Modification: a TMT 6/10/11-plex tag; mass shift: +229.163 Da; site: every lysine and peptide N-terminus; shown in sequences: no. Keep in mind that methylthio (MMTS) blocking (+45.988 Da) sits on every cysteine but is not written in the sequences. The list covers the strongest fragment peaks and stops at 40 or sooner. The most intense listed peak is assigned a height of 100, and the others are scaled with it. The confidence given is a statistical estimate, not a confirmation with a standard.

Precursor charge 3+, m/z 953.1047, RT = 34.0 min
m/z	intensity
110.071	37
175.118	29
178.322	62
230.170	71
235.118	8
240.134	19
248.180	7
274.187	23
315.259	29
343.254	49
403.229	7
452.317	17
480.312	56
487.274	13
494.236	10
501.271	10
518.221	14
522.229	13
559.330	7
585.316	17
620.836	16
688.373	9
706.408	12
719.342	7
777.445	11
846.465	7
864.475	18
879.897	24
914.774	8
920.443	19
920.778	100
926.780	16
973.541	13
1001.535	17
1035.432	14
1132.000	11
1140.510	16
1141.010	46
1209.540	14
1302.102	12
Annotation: 230.170 (cleaved tag); 480.312 (b2); 343.254 (b1); 110.071 (H immonium); 315.259 (a1); 175.118 (y1); 879.897 (y15-H3PO4 2+); 274.187 (y2); 920.443 (precursor-H3PO4 3+); 240.134 (internal-PAA); 864.475 (b6); 585.316 (b9 2+); 1001.535 (b7); 452.317 (a2); 1140.510 (y20-H3PO4 2+); 620.836 (b10 2+); 518.221 (y8-H3PO4 2+); 1035.432 (y8-H3PO4); 522.229 (internal-PEASH); 973.541 (a7); 706.408 (b4); 777.445 (b5); 501.271 (b7 2+); 688.373 (y5); 235.118 (internal-HP); 403.229 (y3); 559.330 (y4); 846.465 (b6-H2O)
Possible peptides:
- IHPEASHPAAIQQDS[Phospho]CEEREVR - very strong, 99%
Modifications: phosphorylation on S15
Calculated monoisotopic mass: 2856.2887 Da
Error: +1.2 ppm
Backbone bonds with an ion: 13 of 21
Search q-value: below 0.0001
From protein: Protein Niban 1 (Niban1, Q3UW53)
Protein's organism: Mus musculus
Residues whose order the peaks leave open: P3-E4, P8-A9, I11-E17

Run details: Species sampled: Mus musculus. Sample conditions: strain: C57BL/6J; material: quadriceps muscle; extract: TiO2 phosphopeptide enrichment (acetyl-lysine flow-through); sex: female; mixed groups: young, aged, aged + Corylin, pooled reference. Proteolysis: trypsin. Tandem mass spectra were obtained on Orbitrap Fusion Lumos.